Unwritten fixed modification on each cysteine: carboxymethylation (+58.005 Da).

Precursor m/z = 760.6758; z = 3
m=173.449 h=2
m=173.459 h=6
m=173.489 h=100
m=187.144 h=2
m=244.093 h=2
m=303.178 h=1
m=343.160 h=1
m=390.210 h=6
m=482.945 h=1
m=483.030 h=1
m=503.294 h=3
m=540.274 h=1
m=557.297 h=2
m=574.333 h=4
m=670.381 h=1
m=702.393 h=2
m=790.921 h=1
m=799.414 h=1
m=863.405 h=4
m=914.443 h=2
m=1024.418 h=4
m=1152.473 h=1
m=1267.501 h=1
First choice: TLDQVLEDVDQCCQALSQR
Conf.: 0.99
Mods: only the fixed ones | Calculated monoisotopic mass: 2279.0046 Da | Explained intensity: 25% | Stretches of unproven order: T1-V5, Q18-R19
Peaks accounted for: 390.21 -> y3; 1024.42 -> y8; 863.41 -> y7; 574.33 -> y5; 503.29 -> y4; 187.14 -> a2; 557.30 -> b5; 914.44 -> b8; 702.39 -> y6; 799.41 -> b7; 303.18 -> y2; 670.38 -> b6; 1267.50 -> y10; 540.27 -> b5-NH3; 1152.47 -> y9; 343.16 -> internal DQV

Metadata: The sample is from Sus scrofa. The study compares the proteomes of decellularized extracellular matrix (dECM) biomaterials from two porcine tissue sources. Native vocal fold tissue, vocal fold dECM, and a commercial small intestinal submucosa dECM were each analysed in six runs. Recorded for this sample: material: vocal fold; treatment: decellularized. Protein cleavage by trypsin. The instrument in this experiment was Orbitrap Fusion.